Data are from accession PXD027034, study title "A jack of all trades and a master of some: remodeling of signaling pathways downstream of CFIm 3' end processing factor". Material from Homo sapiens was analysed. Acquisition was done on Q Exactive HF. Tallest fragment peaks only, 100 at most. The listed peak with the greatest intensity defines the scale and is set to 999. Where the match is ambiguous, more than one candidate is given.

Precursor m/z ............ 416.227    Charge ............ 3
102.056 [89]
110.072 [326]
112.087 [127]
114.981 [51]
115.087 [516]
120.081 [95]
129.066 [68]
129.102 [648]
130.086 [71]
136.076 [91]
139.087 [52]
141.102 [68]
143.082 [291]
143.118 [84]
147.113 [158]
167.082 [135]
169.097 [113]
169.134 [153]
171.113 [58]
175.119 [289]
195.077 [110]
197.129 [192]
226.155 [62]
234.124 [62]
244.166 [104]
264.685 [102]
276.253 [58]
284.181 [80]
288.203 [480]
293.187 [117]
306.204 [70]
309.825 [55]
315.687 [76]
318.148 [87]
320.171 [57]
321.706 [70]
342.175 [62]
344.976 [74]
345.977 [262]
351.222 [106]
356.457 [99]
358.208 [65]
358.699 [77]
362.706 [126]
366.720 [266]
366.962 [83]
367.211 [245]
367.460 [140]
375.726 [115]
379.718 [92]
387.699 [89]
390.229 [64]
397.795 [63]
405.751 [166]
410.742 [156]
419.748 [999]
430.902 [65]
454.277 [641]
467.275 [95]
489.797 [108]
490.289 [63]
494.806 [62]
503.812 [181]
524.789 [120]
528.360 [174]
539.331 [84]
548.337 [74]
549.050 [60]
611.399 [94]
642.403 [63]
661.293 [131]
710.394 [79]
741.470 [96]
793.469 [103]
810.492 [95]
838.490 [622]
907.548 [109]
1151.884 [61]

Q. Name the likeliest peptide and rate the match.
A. AAVPS[+79.9663]VNKRPK (prob. 0.99)

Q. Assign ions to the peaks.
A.
129.102 → y1-18
454.277 → y8-98^2
115.087 → a2
143.082 → b2
503.812 → y9-98^2
528.360 → y4
405.751 → y7-98^2
147.113 → y1
112.087 → immonium R-17
907.548 → y8-98
244.166 → y2
264.685 → y4^2
741.470 → y6
810.492 → y7-98
539.331 → y10-98^2
130.086 → y1-17
321.706 → y5^2
642.403 → y5
226.155 → y2-18

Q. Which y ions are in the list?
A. y1, y2, y4, y5 and y6.